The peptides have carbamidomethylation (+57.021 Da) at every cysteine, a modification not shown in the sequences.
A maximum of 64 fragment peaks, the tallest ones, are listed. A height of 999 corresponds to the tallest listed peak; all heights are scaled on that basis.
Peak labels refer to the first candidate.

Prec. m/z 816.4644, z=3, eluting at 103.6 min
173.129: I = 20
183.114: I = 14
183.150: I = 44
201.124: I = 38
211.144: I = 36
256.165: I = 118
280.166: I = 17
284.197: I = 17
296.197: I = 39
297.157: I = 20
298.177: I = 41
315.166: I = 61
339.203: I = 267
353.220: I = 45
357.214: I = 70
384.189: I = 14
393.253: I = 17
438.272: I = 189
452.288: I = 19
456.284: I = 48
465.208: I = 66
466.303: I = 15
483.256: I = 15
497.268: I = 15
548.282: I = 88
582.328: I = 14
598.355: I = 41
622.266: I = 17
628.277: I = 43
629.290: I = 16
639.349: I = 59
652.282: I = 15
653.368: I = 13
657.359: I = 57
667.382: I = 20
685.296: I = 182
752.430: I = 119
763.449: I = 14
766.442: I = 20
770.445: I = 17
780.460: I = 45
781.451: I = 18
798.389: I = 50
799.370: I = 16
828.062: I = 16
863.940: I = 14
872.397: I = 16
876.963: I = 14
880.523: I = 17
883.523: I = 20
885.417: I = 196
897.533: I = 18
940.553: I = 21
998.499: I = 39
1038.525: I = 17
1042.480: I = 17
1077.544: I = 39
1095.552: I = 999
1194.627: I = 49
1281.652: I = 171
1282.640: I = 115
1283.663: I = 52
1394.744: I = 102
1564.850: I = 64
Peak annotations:
465.208,y4
628.277,y5 +Y
685.296,y6 +G
798.389,y7 +I
885.417,y8 +S
998.499,y9 +L
1095.552,y10 +P
548.282,y10^2
1194.627,y11 +V
1281.652,y12 +S
1394.744,y13 +I
1564.850,y15 +GI
256.165,b2 +[Carbamyl]-IV
357.214,b3 +T
456.284,b4 +V
657.359,b6 +NS
770.445,b7 +I
883.523,b8 +L
940.553,b9 +G
1077.544,y10-H2O
339.203,b3-H2O
438.272,b4-H2O
639.349,b6-H2O
752.430,b7-H2O
173.129,VT-CO internal
183.114,VT-H2O internal
183.150,PL-CO internal
201.124,VT internal
211.144,PL internal
280.166,PLS-H2O internal
284.197,ILG internal
297.157,TVN-H2O internal
298.177,PLS internal
315.166,TVN internal
Peptide call: [Carbamyl]-IVTVNSILGIISVPLSIGYCASK (very likely)
Molecular formula: C110H187N27O33S | Monoisotopic mass: 2446.3505 Da | Error: +8.5 ppm | Explained intensity: 82% | Protein match: Dehydrogenase/reductase SDR family member 7 (DHRS7, Q9Y394) | Neutral mass: 2446.371 Da | Residues whose order the peaks leave open: I1-V2, N5-S6, C20-K23

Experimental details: organism=Homo sapiens. Recorded for this sample: strain: U2OS; treatment: hydroxyurea; time: 24 h; extract: His10-SUMO-2 conjugate purification (denaturing). Proteins were cut into peptides with trypsin. How were the ions fragmented? By HCD.